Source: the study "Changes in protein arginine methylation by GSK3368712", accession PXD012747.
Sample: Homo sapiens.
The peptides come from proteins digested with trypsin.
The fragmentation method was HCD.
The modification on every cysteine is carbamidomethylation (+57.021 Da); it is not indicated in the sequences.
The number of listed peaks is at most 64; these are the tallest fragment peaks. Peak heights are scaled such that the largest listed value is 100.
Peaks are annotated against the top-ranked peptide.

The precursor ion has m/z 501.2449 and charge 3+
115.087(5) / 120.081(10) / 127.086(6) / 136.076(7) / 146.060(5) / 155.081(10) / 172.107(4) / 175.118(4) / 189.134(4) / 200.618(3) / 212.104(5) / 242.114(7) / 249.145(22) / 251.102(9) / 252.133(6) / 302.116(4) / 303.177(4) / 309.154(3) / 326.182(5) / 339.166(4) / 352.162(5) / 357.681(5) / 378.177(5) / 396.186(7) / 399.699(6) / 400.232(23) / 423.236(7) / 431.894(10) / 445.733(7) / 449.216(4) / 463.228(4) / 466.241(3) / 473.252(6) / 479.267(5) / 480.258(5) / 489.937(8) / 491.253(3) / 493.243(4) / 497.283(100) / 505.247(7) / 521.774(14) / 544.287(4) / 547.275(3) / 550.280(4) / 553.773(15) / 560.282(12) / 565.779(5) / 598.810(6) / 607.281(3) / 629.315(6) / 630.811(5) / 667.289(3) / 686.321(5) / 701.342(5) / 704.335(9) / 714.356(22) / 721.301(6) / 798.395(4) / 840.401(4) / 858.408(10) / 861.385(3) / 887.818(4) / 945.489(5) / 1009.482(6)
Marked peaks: 497.28 is y5 | 400.23 is y4 | 249.15 is y5 2+ | 553.77 is y12 2+ | 521.77 is y12-CH4SO 2+ | 858.41 is b11 | 155.08 is internal-GP | 704.34 is b9 | 242.11 is b3 | 505.25 is y11 2+ | 396.19 is b5 | 598.81 is y14-CH4SO 2+ | 127.09 is internal-GP-CO | 1009.48 is y11 | 252.13 is internal-GPP | 399.70 is y8 2+ | 473.25 is y11-CH4SO 2+ | 701.34 is y7 | 378.18 is b5-H2O | 212.10 is internal-PGG | 686.32 is b9-H2O | 480.26 is y5-NH3 | 945.49 is y11-CH4SO | 630.81 is y14 2+ | 463.23 is internal-PGPPGG | 339.17 is b4 | 303.18 is y3 | 840.40 is b11-H2O | 172.11 is y1-NH3 | 302.12 is internal-PGM[+15.9949] | 493.24 is b6 | 189.13 is y1 | 798.40 is y8 | 309.15 is internal-GPPG | 200.62 is y4 2+
Best candidate: SGPPGPPGGPGM[+15.9949]PPGGR[+14.0157] 0.99
Modifications: oxidation on M12 and methylation on R17; Bonds covered: 11 of 16; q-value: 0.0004; Protein: Far upstream element-binding protein 2 (KHSRP, Q92945); Location: 395-411; Organism: Homo sapiens; Precursor neutral mass: 1500.713 Da; Residues whose order the peaks leave open: S1-P3, P7-G9